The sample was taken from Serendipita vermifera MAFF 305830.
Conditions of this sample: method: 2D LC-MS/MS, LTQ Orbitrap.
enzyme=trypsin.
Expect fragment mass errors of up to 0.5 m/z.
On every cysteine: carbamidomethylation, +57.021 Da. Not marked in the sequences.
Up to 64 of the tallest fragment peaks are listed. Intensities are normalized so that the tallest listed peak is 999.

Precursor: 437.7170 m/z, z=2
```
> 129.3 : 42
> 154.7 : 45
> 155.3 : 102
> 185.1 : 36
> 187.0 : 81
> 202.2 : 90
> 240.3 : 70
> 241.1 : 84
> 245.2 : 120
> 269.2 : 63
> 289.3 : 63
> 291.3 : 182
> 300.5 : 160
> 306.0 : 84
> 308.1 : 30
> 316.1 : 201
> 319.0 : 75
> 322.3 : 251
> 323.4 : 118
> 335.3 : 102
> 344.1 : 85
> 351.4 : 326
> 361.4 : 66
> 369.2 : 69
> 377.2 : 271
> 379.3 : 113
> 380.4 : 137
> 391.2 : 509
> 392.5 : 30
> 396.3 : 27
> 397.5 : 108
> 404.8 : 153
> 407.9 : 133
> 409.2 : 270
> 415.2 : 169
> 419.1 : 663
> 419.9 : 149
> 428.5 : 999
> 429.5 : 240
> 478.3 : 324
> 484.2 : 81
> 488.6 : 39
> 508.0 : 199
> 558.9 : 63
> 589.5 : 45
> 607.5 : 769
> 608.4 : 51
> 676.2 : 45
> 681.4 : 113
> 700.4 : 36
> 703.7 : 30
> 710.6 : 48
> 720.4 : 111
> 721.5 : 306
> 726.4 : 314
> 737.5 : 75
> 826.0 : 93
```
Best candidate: GPIESSER, 99%
Elemental formula: C35H59N11O15
Precursor error: +0.3 ppm
Intensity explained: 39%
Bond coverage: 6 of 7
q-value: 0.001
Organism: Serendipita vermifera
Stretches of unproven order: S6-E7
Peak identities: 428.5 is p-H2O++, 607.5 is y5, 391.2 is y3, 478.3 is y4, 409.2 is y7++, 379.3 is b4-H2O, 720.4 is y6, 397.5 is b4, 155.3 is b2, 484.2 is b5, 240.3 is a3, 608.4 is y5 13C, 589.5 is y5-H2O, 700.4 is b7